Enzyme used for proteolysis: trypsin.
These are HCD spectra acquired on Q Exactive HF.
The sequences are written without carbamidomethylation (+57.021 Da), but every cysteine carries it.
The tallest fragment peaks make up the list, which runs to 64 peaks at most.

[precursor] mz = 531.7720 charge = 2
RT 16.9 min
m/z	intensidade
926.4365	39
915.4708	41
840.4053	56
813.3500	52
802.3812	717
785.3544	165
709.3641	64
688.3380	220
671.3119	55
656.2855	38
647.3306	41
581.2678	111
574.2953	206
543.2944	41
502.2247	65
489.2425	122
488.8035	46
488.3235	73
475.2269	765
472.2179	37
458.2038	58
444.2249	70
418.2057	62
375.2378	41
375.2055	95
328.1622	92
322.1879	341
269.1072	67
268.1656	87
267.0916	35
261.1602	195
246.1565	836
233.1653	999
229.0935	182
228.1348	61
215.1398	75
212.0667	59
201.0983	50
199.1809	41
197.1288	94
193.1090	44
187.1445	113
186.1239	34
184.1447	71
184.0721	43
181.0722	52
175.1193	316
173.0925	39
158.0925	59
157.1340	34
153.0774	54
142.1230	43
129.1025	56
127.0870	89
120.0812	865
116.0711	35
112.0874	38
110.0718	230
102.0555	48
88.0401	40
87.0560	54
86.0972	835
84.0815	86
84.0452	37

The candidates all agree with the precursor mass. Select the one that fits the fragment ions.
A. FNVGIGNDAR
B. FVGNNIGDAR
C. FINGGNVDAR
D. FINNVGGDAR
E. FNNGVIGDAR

D

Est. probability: 99%
Fragment matches: immonium L/I at 86.0972, immonium N at 87.0560, immonium D at 88.0401, immonium R-NH3 at 112.0874, immonium F at 120.0812, y1-NH3 at 158.0925, y1 at 175.1193, int(NN-CO) at 201.0983, int(IN) at 228.1348, int(NN) at 229.0935, a2 at 233.1653, y2 at 246.1565, b2 at 261.1602, int(NNV) at 328.1622, b3 at 375.2055, y4 at 418.2057, y5-NH3 at 458.2038, b4-NH3 at 472.2179, y5 at 475.2269, b4 at 489.2425, y6 at 574.2953, y7-NH3 at 671.3119, y7 at 688.3380, y8-NH3 at 785.3544, y8 at 802.3812, y9 at 915.4708